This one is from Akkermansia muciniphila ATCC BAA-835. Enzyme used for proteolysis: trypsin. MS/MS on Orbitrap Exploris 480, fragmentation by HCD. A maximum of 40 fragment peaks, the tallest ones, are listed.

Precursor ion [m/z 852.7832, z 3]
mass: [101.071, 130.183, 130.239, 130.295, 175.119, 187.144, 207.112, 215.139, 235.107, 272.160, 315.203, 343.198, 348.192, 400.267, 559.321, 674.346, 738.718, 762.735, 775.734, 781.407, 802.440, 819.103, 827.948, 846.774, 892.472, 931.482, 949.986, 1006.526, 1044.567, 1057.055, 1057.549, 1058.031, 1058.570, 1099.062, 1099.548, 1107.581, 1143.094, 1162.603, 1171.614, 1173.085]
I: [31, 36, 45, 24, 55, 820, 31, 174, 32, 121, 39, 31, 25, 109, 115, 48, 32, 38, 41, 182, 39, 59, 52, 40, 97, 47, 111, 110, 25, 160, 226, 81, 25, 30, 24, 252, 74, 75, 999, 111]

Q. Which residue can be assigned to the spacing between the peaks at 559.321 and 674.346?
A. Gap of 115.025 observed, consistent with residue mass 115.027 for aspartate (D).

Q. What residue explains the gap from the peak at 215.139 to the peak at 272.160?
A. Delta = 57.021; match: glycine (G) (residue mass 57.021).

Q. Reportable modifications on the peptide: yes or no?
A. None.

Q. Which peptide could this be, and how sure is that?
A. TIGATTLDEYRKYIEKDAALER
Probability: 99%

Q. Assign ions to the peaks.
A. y1 175.119 | a2 187.144 | b2 215.139 | b3 272.160 | a4 315.203 | b4 343.198 | y5 559.321 | y6 674.346 | y20+++ 781.407 | y7 802.440 | y21+++ 819.103 | y13++ 827.948 | precursor-H2O+++ 846.774 | y14++ 892.472 | y8 931.482 | y15++ 949.986 | y16++ 1006.526 | y9 1044.567 | y17++ 1057.055 | y17++ M+1 1057.549 | y18-NH3++ 1099.062 | y18++ 1107.581 | y19++ 1143.094 | y20-H2O++ 1162.603 | y20++ 1171.614